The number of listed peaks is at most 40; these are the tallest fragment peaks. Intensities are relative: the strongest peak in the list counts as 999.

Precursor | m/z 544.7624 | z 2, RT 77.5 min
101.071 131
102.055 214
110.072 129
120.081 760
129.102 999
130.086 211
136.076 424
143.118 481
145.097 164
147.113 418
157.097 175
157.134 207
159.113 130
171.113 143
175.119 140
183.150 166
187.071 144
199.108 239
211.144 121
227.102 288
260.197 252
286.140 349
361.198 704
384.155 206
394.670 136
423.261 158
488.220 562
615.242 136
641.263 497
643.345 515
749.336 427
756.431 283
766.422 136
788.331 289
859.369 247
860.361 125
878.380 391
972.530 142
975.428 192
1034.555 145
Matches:
* LPESWDWR, very strong
Error: +1.4 ppm
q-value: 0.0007
Source protein: Dipeptidyl peptidase 1 (Ctsc, P97821)
Residues whose order the peaks leave open: S4-D6
Annotation: y_1 = 175.12; y_2 = 361.20; y_5 = 749.34; y_6 = 878.38; y_7 = 975.43; y_7^2 = 488.22; b_2 = 211.14; y_6-H2O = 860.36; a_2 = 183.15; internal-PESWD = 615.24; immonium E = 102.06

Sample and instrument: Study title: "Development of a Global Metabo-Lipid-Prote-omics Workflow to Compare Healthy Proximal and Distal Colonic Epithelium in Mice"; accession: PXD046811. Species of origin: Mus musculus. Conditions of this sample: genotype: wild type; health: healthy. The protease here was trypsin. The spectra come from Q Exactive HF-X, and fragmentation was by HCD.